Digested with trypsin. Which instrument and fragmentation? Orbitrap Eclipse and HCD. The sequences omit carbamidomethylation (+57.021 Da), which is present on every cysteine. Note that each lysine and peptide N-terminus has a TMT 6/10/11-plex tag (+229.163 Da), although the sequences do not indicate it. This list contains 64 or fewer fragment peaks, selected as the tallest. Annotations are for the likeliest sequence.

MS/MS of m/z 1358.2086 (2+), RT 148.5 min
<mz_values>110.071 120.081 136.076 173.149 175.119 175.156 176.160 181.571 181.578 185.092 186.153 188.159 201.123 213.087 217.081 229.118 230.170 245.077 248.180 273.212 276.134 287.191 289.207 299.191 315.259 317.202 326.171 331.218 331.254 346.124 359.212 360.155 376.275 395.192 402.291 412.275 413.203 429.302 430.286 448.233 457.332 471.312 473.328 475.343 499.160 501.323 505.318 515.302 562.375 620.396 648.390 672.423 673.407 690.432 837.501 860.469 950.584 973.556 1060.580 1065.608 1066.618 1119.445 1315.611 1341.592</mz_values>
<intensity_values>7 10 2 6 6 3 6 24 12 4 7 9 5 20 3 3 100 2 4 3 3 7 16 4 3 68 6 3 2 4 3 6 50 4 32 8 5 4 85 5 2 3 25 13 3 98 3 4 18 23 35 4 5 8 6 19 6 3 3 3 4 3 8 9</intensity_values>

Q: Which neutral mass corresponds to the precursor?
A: Neutral mass: 2714.403 Da; formula: (m/z − 1.00728) × 2.

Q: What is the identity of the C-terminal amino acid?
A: Lysine [K].

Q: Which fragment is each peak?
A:
mz,ion
376.275,y1 +K
475.343,y2 +V
562.375,y3 +S
690.432,y4 +Q
837.501,y5 +F
950.584,y6 +L
1065.608,y7 +D
317.202,b1 +S
430.286,b2 +L
501.323,b3 +A
648.390,b4 +F
860.469,b6 +PD
973.556,b7 +L
1060.580,b8 +S
457.332,y2-H2O
672.423,y4-H2O
673.407,y4-NH3
412.275,b2-H2O
289.207,a1
402.291,a2
473.328,a3
620.396,a4
185.092,int PD-CO
201.123,int LS
213.087,int PD
217.081,int SE
229.118,int DL
245.077,int ED
276.134,int FQ
326.171,int PDL
346.124,int TED
360.155,int FPD
413.203,int PDLS
120.081,immonium F
230.170,intact tag
1066.618,y7 iso1

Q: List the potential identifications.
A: SLAFPDLSEGSSTEDLFQSVK
Chance of being right: 99%
Competing matches: none found